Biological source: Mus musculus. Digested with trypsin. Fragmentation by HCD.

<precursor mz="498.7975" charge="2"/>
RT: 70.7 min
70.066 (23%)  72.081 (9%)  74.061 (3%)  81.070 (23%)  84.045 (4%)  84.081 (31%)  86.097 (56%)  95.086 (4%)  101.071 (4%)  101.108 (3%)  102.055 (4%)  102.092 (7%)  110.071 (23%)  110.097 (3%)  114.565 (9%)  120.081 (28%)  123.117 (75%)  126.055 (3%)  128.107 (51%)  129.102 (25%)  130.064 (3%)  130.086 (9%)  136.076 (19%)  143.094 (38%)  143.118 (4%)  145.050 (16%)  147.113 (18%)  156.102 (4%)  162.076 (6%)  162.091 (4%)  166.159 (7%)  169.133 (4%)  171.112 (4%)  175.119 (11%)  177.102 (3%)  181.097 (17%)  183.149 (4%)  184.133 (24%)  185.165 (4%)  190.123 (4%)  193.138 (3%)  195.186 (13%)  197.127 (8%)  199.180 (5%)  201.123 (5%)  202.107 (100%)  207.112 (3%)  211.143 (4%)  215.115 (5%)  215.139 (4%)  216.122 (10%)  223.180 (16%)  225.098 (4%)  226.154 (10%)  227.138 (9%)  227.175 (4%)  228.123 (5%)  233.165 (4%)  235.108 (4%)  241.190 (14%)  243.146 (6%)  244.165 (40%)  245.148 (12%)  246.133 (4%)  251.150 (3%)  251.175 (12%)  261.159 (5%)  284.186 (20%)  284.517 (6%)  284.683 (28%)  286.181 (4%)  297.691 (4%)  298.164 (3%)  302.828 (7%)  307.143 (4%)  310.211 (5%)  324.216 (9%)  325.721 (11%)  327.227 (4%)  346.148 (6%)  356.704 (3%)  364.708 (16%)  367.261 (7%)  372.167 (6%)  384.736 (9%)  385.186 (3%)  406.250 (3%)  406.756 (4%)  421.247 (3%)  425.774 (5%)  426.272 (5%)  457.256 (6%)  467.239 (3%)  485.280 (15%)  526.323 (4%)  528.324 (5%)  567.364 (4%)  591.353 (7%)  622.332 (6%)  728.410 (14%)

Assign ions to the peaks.
147.113,y(1)
244.165,y(2)
591.353,y(5)
728.410,y(6)
364.708,y(6)^2
421.247,y(7)^2
156.102,b(1)
129.102,y(1)-H2O
130.086,y(1)-NH3
226.154,y(2)-H2O
227.138,y(2)-NH3
251.175,b(2)-H2O
622.332,b(5)-H2O
128.107,a(1)
241.190,a(2)
372.167,int. HSF
70.066,imm(P)
84.081,imm(K-NH3)
86.097,imm(L/I)
101.108,imm(K)
110.071,imm(H)
120.081,imm(F)

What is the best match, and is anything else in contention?
[Acetyl]-LLHSFLPK, 85%

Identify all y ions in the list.
y1, y2, y5, y6 and y7.